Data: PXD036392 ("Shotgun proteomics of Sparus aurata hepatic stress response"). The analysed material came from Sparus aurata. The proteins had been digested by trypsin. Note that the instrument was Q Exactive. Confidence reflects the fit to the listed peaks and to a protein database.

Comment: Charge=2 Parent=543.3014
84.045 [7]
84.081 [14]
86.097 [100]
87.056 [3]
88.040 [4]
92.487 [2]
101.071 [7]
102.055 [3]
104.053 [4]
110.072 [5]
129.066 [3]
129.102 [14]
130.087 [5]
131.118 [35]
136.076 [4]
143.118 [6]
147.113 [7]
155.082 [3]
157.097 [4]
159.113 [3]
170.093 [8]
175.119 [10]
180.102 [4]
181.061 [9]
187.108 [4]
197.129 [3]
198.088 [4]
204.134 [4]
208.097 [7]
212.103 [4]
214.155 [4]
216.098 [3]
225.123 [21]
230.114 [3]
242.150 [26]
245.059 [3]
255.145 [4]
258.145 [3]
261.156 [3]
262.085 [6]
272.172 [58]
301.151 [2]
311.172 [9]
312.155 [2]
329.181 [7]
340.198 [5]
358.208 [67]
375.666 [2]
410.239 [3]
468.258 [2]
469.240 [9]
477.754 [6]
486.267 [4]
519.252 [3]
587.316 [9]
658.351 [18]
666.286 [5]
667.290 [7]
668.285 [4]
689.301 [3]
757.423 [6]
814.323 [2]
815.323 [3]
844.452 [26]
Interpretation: LQSVATQPGGK (99%)
Modified residues: none
Elemental formula: C46H80N14O16
Precursor error: +0.5 ppm
Intensity explained: 65%
Backbone bonds with an ion: 9 of 10
Precursor neutral mass: 1084.588 Da
Order not fixed by the main ion series: L1-Q2
Peak assignments: y(1) +K at 147.11, y(2) +G at 204.13, y(3) +G at 261.16, y(4) +P at 358.21, y(5) +Q at 486.27, y(6) +T at 587.32, y(7) +A at 658.35, y(8) +V at 757.42, y(9) +S at 844.45, b(2) +LQ at 242.15, b(3) +S at 329.18, y(1)-H2O at 129.10, y(1)-NH3 at 130.09, y(2)-NH3 at 187.11, y(4)-H2O at 340.20, y(5)-NH3 at 469.24, y(10)-H2O^2 at 477.75, b(2)-NH3 at 225.12, b(3)-H2O at 311.17, b(3)-NH3 at 312.16, b(4)-H2O at 410.24, a(2) at 214.16, PG internal at 155.08, QS-H2O internal at 198.09, PGG internal at 212.10, QS internal at 216.10, TQ internal at 230.11, SVA internal at 258.15, ATQ internal at 301.15, imm(Q-NH3) at 84.05, imm(K-NH3) at 84.08, imm(L/I) at 86.10, imm(Q) at 101.07